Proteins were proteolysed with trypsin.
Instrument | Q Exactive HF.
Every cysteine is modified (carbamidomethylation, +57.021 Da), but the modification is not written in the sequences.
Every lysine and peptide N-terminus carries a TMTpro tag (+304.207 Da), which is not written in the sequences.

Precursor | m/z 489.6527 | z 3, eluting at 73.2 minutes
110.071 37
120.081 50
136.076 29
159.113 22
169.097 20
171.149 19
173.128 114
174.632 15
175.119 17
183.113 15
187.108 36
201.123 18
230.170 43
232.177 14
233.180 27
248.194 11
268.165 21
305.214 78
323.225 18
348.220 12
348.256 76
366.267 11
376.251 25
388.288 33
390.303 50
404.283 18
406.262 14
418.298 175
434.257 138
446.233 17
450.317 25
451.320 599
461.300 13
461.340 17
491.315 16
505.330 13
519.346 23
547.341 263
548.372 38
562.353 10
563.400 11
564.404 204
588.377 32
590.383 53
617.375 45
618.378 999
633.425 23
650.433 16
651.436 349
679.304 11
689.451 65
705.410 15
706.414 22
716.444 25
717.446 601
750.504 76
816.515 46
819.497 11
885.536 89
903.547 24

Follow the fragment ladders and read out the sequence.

The precursor has m/z 489.6527 and charge 3+, which gives a neutral mass of 1465.936 Da.

y ladder as read from the C-terminus, with water plus a proton (19.018) as the base:
y1 451.320: +432.302 = K(+304.21)
y2 564.404: +113.084 = L/I
y3 651.436: +87.032 = S
y4 750.504: +99.068 = V
Final y -> MH+: 716.44 = a gap of unknown composition

The b-ion series, read from the N-terminus, with a start of 1.007 (one proton):
b1 434.257: +433.250 = E with the terminal +304.21
b2 547.341: +113.084 = L/I
b3 618.378: +71.037 = A
b4 717.446: +99.068 = V
b5 816.515: +99.069 = V
b6 903.547: +87.032 = S
Subtracting water and the last b ion from MH+: 545.39 = perhaps K(+304.21) + L/I (order unknown)

The matched peptide is ELAVVSLK, calculated mass 1465.937 Da. The ladders do not distinguish L from I.

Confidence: 99%
Annotation: 618.378 b_3; 717.446 b_4; 451.320 y_1; 651.436 y_3; 547.341 b_2; 564.404 y_2; 434.257 b_1; 173.128 internal SL-28; 885.536 b_6-18; 305.214 intact tag; 750.504 y_4; 689.451 a_4; 590.383 a_3; 816.515 b_5; 187.108 internal VS; 903.547 b_6; 519.346 a_2; 633.425 y_3-18; 159.113 internal VS-28; 169.097 internal VS-18; 201.123 internal SL; 183.113 internal SL-18; 406.262 a_1